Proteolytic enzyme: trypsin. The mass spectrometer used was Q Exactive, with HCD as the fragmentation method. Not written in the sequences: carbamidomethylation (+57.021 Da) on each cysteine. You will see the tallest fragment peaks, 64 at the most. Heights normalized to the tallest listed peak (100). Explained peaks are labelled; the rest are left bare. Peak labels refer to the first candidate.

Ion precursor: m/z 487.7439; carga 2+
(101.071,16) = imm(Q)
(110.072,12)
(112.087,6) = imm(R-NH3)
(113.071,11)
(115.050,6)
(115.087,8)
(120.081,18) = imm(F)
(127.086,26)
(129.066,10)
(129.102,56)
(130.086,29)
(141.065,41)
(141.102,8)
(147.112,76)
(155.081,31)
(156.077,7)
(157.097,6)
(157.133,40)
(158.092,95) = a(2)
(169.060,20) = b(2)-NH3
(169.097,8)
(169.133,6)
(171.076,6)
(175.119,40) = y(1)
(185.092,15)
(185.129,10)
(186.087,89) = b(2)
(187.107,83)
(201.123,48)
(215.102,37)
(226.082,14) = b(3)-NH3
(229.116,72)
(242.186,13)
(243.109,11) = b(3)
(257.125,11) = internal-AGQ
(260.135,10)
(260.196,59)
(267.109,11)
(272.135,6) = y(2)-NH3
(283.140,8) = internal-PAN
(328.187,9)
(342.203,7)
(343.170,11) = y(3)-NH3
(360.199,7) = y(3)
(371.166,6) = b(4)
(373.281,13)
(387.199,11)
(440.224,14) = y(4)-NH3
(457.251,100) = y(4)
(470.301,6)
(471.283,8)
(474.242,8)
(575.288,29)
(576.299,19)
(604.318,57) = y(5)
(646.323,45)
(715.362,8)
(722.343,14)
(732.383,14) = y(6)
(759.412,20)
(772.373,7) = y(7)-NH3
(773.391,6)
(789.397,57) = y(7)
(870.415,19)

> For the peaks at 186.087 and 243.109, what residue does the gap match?
Spacing 57.022 -> glycine (G), residue mass 57.021.

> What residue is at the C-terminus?
Arginine, written R.

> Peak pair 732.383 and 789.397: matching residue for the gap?
Subtraction gives 57.014, which matches the residue mass of glycine (G) (57.021).

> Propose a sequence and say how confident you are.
{"NAGQFPANR": "very strong"}